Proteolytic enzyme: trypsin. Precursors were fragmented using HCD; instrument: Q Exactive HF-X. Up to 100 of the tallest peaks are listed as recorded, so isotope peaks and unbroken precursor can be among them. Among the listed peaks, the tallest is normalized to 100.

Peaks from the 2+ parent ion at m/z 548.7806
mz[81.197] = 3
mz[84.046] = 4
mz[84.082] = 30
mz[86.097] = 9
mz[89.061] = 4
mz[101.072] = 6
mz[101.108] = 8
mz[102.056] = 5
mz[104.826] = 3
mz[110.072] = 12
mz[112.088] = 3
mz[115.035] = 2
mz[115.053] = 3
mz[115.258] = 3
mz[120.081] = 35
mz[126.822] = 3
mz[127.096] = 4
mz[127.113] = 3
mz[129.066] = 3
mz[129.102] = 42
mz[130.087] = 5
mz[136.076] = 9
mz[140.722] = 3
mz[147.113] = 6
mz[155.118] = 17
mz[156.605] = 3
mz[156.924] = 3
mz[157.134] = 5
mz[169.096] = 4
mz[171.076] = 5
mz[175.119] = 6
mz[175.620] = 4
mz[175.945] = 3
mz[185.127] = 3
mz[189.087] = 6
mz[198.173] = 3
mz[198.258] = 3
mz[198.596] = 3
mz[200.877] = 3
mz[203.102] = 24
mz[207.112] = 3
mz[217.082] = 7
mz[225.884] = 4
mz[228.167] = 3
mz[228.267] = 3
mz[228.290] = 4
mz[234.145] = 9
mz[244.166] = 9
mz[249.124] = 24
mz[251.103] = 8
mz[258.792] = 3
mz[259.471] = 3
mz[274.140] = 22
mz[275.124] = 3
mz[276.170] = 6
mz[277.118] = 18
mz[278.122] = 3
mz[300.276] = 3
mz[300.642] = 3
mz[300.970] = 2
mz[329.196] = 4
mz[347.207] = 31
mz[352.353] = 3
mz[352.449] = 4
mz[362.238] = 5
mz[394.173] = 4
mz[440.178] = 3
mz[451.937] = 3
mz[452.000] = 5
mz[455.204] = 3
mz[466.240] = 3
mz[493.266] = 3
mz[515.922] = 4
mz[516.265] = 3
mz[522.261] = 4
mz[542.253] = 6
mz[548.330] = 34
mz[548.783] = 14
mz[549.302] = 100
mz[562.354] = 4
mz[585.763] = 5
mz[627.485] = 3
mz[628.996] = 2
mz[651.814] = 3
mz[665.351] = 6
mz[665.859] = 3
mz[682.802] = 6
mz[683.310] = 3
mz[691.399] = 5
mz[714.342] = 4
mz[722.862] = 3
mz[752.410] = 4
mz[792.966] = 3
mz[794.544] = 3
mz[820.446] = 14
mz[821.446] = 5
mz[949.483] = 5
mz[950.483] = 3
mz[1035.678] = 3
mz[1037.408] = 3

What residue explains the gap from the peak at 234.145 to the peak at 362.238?
Gap 128.093: lysine (K), residue mass 128.095.

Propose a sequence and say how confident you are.
FEEETVKSK (prob. 99%)

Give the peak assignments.
129.102 = y1-H2O, 120.081 = imm. F, 84.082 = imm. K-NH3, 249.124 = a2, 277.118 = b2, 820.446 = y7, 548.783 = precursor(2+), 234.145 = y2, 101.108 = imm. K, 147.113 = y1, 362.238 = y3, 130.087 = y1-NH3, 102.056 = imm. E, 821.446 = y7+i, 691.399 = y6, 949.483 = y8, 84.046 = imm. E-H2O, 562.354 = y5, 466.240 = y8-H2O(2+), 950.483 = y8+i, 278.122 = b2+i

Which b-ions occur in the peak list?
b2.

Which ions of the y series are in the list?
y1, y2, y3, y5, y6, y7 and y8.

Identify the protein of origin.
Eukaryotic translation initiation factor 5B (EIF5B, O60841), residues 276 to 284.